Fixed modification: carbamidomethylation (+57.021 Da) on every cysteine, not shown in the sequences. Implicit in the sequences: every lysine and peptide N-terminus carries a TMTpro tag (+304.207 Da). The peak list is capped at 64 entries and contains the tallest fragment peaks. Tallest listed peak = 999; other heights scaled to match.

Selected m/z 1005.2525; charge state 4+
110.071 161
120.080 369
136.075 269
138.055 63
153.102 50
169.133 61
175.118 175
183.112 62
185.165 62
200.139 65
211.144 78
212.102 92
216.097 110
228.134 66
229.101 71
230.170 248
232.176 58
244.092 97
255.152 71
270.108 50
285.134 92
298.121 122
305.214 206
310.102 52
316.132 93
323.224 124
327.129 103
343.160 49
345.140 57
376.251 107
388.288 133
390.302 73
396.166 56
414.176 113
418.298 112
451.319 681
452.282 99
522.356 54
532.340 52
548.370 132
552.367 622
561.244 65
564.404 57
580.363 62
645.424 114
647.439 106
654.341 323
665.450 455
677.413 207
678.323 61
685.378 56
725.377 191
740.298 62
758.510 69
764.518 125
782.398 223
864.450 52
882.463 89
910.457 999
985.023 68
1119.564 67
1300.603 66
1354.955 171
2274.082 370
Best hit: FSDAGQPMSFVLEFHFEPNDYFTNEVLTK
Probability: 0.90
Precursor mass error: +0.4 ppm | Intensity explained: 69% | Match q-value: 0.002 | From protein: Nucleosome assembly protein 1-like 1 (Nap1l1, P28656) | Position in protein: 203-231 | Organism: Mus musculus | Stretches of unproven order: S2-D3, P7-E17, P18-D20, Y21-E25
Assignments: 910.457 b6 | 451.319 y1 | 552.367 y2 | 665.450 y3 | 2274.082 b17 | 120.080 F immonium | 654.341 b3 | 136.075 Y immonium | 782.398 b5 | 305.214 intact tag | 725.377 b4 | 110.071 H immonium | 764.518 y4 | 298.121 int. PMS-H2O | 414.176 int. EFH | 216.097 int. TN | 647.439 y3-H2O | 327.129 int. PND | 452.282 b1 | 244.092 int. NE | 316.132 int. PMS | 285.134 int. FH | 212.102 int. PN | 882.463 a6 | 229.101 int. PM | 1300.603 b20++ | 561.244 int. EFHF | 345.140 int. TNE | 396.166 int. EFH-H2O | 864.450 y12-NH3++ | 343.160 int. NEV

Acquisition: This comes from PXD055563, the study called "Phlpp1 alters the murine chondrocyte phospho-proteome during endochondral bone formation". In terms of species, the sample is from Mus musculus. Protease used: trypsin. Data acquired on Orbitrap Fusion Lumos.